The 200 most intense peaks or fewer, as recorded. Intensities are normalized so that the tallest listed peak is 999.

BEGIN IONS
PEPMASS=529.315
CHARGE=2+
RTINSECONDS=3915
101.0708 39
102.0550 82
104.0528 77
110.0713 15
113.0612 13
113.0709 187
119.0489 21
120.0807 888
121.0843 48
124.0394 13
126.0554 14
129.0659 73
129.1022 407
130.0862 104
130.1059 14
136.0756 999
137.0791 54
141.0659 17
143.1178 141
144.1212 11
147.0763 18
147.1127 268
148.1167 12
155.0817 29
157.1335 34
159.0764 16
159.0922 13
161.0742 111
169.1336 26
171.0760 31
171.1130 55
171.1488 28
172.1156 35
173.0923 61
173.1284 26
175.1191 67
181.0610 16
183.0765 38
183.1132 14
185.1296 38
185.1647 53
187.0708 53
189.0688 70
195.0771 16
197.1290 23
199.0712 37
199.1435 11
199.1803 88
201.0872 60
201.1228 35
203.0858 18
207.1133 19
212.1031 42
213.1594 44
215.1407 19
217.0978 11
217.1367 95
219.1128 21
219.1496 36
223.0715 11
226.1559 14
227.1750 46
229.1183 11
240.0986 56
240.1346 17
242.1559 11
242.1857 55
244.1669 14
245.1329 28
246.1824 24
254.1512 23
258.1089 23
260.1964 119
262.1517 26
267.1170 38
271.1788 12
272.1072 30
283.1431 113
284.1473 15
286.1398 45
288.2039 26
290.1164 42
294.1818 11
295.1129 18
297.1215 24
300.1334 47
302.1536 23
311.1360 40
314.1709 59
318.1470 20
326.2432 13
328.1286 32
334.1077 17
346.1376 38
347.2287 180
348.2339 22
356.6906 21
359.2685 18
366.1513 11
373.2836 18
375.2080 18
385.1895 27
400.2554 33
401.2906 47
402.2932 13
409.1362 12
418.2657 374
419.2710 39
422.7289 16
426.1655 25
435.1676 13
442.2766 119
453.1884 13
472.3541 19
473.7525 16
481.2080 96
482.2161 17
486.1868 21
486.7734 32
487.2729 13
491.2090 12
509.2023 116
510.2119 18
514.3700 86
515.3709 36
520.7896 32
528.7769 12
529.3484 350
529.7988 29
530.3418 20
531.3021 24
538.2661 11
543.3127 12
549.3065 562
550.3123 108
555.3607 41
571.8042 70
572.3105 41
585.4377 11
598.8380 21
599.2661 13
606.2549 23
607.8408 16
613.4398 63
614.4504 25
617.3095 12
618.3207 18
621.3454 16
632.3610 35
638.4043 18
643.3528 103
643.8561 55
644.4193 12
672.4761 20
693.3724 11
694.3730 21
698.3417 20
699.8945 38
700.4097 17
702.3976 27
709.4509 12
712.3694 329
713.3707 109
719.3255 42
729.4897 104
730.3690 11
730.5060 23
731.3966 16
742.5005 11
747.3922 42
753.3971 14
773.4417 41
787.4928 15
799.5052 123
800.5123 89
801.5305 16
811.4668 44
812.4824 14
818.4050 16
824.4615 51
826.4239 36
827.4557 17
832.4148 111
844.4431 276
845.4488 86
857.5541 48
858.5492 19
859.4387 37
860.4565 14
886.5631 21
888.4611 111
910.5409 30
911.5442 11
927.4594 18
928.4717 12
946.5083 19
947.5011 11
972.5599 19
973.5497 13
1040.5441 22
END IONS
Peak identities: 102.0550 (a1+); 129.1022 (y1-H2O+); 130.0862 (y1-NH3+); 130.1059 (y1-H2O+ M+1); 147.1127 (y1+); 148.1167 (y1+ M+1); 173.0923 (a2+); 183.0765 (b2-H2O+); 201.0872 (b2+); 240.0986 (b3-H2O+); 242.1857 (y2-H2O+); 258.1089 (b3+); 260.1964 (y2+); 311.1360 (b4-H2O+); 373.2836 (y3+); 472.3541 (y4+); 585.4377 (y5+); 672.4761 (y6+); 729.4897 (y7+); 857.5541 (y9+)
Candidate: EAGAGSIVLLK
Certainty: fairly high, 90%
Mods: none
Backbone bonds with an ion: 9 of 10
Probably co-isolated: EQGEVLLLR [z=2] - 175.1191 (y1+); 288.2039 (y2+); 401.2906 (y3+); 514.3700 (y4+); 613.4398 (y5+); 799.5052 (y7+)

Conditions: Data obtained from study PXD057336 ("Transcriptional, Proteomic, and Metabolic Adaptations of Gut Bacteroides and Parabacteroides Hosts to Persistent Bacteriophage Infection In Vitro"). Protease: trypsin. The measurements used Orbitrap Exploris 480 as the mass spectrometer and HCD for fragmentation.